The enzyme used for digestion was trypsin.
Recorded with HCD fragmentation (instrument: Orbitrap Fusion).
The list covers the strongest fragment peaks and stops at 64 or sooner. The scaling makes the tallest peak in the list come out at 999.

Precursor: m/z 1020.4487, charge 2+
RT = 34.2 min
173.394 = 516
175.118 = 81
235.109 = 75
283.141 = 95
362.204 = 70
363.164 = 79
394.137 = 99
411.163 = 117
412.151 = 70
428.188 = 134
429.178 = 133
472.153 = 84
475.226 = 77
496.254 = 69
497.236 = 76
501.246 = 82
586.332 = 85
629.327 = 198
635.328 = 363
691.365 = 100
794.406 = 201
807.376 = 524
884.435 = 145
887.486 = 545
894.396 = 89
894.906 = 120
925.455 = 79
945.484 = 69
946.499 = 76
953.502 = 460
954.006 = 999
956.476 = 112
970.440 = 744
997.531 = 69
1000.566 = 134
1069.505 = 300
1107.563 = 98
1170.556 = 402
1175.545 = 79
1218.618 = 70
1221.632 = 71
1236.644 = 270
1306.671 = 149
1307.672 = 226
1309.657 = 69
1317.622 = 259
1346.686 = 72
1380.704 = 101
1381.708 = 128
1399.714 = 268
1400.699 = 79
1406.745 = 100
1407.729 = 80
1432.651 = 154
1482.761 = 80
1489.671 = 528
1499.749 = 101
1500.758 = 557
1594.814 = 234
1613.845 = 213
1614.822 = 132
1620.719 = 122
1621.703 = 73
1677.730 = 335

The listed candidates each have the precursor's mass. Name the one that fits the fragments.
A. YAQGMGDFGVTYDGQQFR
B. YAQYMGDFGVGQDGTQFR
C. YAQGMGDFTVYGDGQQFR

C fits best. Matches among the b and y ions: 10 for A, 4 for B and 13 for C.

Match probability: 0.99
Peaks accounted for:
175.118 y1
235.109 b2
363.164 b3
635.328 y5
807.376 y7
894.396 y16-H2O²⁺
970.440 y8
1069.505 y9
1170.556 y10
1317.622 y11
1432.651 y12
1489.671 y13
1620.719 y14
1677.730 y15